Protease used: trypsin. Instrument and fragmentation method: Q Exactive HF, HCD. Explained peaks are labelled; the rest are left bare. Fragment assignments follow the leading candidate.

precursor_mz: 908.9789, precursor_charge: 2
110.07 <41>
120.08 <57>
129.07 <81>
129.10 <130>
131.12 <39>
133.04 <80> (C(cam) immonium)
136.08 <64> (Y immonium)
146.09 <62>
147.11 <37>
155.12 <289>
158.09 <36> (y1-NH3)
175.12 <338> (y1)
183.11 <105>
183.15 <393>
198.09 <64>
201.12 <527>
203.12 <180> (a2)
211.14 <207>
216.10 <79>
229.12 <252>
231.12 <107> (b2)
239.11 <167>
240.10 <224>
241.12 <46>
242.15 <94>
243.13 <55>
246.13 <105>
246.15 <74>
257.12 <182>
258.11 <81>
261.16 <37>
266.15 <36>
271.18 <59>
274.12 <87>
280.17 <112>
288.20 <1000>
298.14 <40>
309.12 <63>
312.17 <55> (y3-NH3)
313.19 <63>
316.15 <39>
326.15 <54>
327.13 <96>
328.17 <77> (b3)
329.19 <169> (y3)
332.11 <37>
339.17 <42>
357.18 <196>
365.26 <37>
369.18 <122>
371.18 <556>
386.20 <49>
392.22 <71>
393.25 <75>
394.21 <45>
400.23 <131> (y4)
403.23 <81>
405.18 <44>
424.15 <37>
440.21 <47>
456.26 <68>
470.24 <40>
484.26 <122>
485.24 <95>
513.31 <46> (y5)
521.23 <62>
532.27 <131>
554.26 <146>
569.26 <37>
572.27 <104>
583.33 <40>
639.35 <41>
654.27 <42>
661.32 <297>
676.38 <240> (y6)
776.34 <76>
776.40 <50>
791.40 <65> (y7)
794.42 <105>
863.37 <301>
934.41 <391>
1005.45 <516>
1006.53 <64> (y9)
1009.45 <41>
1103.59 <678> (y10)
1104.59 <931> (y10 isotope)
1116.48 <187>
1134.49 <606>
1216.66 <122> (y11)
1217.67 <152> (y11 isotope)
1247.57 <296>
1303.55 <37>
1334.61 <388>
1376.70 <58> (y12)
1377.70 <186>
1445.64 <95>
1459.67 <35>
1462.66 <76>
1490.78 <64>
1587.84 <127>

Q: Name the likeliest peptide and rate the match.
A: {"VMPIC[+57.0215]LPSKDYIAPGR": "99%"}

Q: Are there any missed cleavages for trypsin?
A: Missed cleavages: 1; C-terminal to K9.

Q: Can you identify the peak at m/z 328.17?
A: That peak, m/z 328.17, is b3: the first 3 residues (VMP), charge 1+.